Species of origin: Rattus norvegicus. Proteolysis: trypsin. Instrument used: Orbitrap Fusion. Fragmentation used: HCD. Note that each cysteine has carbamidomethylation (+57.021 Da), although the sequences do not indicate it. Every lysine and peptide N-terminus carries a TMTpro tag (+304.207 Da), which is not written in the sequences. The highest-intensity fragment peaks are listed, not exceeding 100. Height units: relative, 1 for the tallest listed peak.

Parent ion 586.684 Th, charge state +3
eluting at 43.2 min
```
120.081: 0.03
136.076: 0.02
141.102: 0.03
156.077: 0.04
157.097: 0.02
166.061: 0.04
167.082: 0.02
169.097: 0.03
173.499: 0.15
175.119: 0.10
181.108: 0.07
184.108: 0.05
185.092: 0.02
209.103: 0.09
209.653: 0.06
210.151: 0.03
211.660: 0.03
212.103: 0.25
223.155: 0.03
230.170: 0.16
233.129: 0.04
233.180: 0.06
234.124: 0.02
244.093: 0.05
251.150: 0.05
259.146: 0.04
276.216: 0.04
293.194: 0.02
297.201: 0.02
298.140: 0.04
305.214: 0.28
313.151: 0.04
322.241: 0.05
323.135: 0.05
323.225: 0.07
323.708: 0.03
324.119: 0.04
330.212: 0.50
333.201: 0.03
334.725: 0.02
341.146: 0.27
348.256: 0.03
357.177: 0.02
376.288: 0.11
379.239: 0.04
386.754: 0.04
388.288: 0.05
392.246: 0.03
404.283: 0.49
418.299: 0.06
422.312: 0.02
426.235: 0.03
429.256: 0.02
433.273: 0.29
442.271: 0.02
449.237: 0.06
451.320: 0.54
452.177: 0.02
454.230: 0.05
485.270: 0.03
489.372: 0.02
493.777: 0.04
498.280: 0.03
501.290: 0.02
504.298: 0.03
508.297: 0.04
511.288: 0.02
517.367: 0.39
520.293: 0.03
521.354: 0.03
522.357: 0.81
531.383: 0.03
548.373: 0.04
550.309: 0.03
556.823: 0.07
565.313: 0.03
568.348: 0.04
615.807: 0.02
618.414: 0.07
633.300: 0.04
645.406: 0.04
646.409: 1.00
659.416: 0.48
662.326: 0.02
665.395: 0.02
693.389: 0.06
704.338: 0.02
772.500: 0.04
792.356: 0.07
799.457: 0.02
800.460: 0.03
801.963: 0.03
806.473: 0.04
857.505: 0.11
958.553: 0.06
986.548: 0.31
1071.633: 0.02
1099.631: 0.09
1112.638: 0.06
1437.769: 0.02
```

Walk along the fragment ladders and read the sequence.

For precursor m/z 586.684 and charge 3+: neutral mass 1757.030 Da.

The y series goes from the C-terminus, and its starting value is water plus a proton (19.018):
y1 451.320: +432.302 = K(+304.21)
y2 522.357: +71.037 = A
y3 659.416: +137.059 = H
y4 772.500: +113.084 = L/I
y 1112.638: +340.138 = residues left unassigned
Remaining mass between the last y ion and MH+: 645.40 = residues left unassigned

The b series goes from the N-terminus, and its starting value is a proton (1.007):
b1 404.283: +403.276 = V with the terminal +304.21
b2 517.367: +113.084 = L/I
b3 646.409: +129.042 = E
b5 857.505: +211.096 = a gap consistent with N + P
b6 986.548: +129.043 = E
b7 1099.631: +113.083 = L/I
From: last b ion; to: whole peptide (MH+ - H2O); difference: 640.40 = residues left unassigned

From these steps alone: VLE<211.096>ELHAK. Leu and Ile weigh the same, so both are written L.

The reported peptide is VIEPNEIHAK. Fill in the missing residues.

Gap 211.096 -> PN (211.096)
The whole peptide comes to 1757.033 Da, against 1757.030 measured.

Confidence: firm
Labelled peaks:
  181.108 HA-CO internal
  184.108 PN-CO internal
  209.103 HA internal
  212.103 PN internal
  223.155 IH-CO internal
  244.093 NE internal
  251.150 IH internal
  305.214 cleaved tag
  323.135 EPN-H2O internal
  330.212 y3^2
  341.146 EPN internal
  357.177 NEI internal
  376.288 a1
  386.754 y4^2
  404.283 b1
  442.271 y5-H2O^2
  451.320 y1
  454.230 IEPN internal
  489.372 a2
  508.297 y6^2
  517.367 b2
  522.357 y2
  556.823 y7^2
  618.414 a3
  646.409 b3
  659.416 y3
  662.326 PNEIHA internal
  772.500 y4
  857.505 b5
  958.553 a6
  986.548 b6
  1071.633 a7
  1099.631 b7
  1112.638 y7